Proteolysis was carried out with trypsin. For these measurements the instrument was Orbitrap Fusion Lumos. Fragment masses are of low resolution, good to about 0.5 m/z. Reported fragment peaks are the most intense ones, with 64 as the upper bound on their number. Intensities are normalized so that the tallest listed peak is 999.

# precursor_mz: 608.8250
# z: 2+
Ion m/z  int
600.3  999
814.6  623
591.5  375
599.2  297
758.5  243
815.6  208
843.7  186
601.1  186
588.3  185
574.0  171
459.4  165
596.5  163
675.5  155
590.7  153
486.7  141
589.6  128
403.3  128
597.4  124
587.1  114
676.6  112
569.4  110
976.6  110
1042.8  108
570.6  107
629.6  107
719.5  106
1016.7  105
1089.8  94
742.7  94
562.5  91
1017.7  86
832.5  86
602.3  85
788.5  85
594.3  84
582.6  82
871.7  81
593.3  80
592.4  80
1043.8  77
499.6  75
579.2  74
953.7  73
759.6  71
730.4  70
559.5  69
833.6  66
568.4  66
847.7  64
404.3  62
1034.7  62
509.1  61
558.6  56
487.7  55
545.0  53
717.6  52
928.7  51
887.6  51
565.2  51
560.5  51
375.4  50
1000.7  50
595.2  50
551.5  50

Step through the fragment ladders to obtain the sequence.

The precursor has m/z 608.8250 and charge 2+, which gives a neutral mass of 1215.635 Da.

We read the y series from the C-terminus, starting from water plus a proton (19.018):
y? 459.4: +440.4 = an unread stretch
y? 588.3: +128.9 = E
y? 717.6: +129.3 = E
y? 814.6: +97.0 = P
From the last y ion to the whole peptide (MH+): 402.0 = an unread stretch

For the b series, read from the N-terminus and start from a proton (1.007):
b? 403.3: +402.3 = an unread stretch
b? 629.6: +226.3 = maybe E + P, or L/I + L/I; order not shown
b? 758.5: +128.9 = E
b? 871.7: +113.2 = L/I
b? 928.7: +57.0 = G
b? 1042.8: +114.1 = N
How far from the last b ion to MH+ minus water? 155.8 = R

These steps get as far as [402.3 Da]PEELGNR, leaving the gaps open. Each L may be isoleucine.

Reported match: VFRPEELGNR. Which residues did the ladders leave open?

VFR accounts for the 402.3 gap (calc. 402.238).
Peptide mass: 1215.636 Da (calculated).

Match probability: 0.99
Interpreted peaks:
375.4,a3
403.3,b3
459.4,y4
559.5,y9++
588.3,y5
600.3,p-H2O++
629.6,b5
717.6,y6
758.5,b6
759.6,b6 13C
814.6,y7
815.6,y7 13C
871.7,b7
928.7,b8
953.7,y8-NH3
1042.8,b9
1043.8,b9 13C